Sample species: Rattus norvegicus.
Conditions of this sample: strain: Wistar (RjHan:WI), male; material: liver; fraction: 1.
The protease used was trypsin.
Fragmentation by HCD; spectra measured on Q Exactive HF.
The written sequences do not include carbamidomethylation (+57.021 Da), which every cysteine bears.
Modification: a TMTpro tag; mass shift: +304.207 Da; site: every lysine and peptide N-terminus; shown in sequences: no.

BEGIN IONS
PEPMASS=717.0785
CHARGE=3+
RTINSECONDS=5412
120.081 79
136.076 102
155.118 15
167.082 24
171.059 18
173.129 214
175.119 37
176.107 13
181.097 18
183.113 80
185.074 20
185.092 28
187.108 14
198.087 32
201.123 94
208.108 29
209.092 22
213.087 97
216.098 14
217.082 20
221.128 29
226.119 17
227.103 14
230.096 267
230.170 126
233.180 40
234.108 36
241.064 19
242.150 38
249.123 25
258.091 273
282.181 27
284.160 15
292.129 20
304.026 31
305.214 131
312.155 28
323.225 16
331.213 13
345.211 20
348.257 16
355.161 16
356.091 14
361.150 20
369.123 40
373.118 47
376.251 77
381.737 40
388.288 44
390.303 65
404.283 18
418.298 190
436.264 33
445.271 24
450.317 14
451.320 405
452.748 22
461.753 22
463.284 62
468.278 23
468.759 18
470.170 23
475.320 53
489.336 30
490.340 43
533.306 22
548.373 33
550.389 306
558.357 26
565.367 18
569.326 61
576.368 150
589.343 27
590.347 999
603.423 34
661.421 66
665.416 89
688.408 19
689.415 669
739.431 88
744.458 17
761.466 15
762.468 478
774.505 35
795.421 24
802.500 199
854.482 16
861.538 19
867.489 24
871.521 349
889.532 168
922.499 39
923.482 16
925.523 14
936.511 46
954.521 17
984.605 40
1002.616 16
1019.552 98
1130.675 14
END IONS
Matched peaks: b3 = 590.347; b4 = 689.415; y4 = 762.468; y1 = 451.320; b6-H2O = 871.521; y2 = 550.389; internal PC = 258.091; internal PC-CO = 230.096; internal IS-CO = 173.129; b5 = 802.500; b1 = 418.298; b6 = 889.532; intact tag = 305.214; y6 = 1019.552; internal PD = 213.087; internal IS = 201.123; y3 = 665.416; internal IS-H2O = 183.113; a4 = 661.421; a1 = 390.303; b2 = 475.320; internal CPD = 373.118; b7-H2O = 984.605; y4^2+ = 381.737; y5 = 922.499; internal IQ = 242.150; a5 = 774.505; internal PDV = 312.155; internal PD-CO = 185.092; internal PCPD = 470.170; y5^2+ = 461.753; y5-H2O^2+ = 452.748; a6 = 861.538; y4-H2O = 744.458; internal QP = 226.119; b7 = 1002.616; b8 = 1130.675
Top hit: LGDVISIQPCPDVK
Confidence: 99%
Modified residues: only the fixed ones
Monoisotopic mass: 2148.2110 Da
Error: +1.3 ppm
Explained intensity: 74%
Bond coverage: 13 of 13
Protein: Transitional endoplasmic reticulum ATPase (Vcp, P46462)
Measured neutral mass: 2148.214 Da